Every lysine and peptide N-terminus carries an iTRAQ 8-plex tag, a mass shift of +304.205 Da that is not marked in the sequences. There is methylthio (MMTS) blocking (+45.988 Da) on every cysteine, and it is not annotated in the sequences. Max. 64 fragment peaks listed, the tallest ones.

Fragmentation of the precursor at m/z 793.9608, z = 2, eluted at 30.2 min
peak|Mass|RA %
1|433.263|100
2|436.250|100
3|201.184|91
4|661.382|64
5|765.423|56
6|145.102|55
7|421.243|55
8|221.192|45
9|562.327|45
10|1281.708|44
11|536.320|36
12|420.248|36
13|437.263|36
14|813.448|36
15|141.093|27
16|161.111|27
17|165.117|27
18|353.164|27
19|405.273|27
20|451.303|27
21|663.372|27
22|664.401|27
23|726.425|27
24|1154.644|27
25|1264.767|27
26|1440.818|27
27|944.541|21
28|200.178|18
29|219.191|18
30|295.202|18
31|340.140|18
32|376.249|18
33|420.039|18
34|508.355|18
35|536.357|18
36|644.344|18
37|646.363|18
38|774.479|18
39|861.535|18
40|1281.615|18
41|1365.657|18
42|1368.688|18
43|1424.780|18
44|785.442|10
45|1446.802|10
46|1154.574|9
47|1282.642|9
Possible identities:
1. QEVISTSSK (highly likely)
PTMs: only the fixed ones
Formula: C54[13C]14H119N17[15N]2O23
Mass error: -4.2 ppm
Protein match: Small ribosomal subunit protein RACK1 (RACK1, P63244)
Residues: 272-280
Observed mass: 1585.907 Da
Peak labels: 726.425: y4, 813.448: y5, 1154.644: y8, 433.263: b1, 661.382: b3, 774.479: b4, 644.344: b3-NH3, 944.541: b6-H2O, 405.273: a1, 785.442: prec-NH3++

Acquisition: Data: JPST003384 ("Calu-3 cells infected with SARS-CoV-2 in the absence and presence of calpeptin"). Material from Homo sapiens was analysed. Conditions of this sample: strain: Calu-3; material: cells. Proteolysis: trypsin. Acquired on TripleTOF 5600.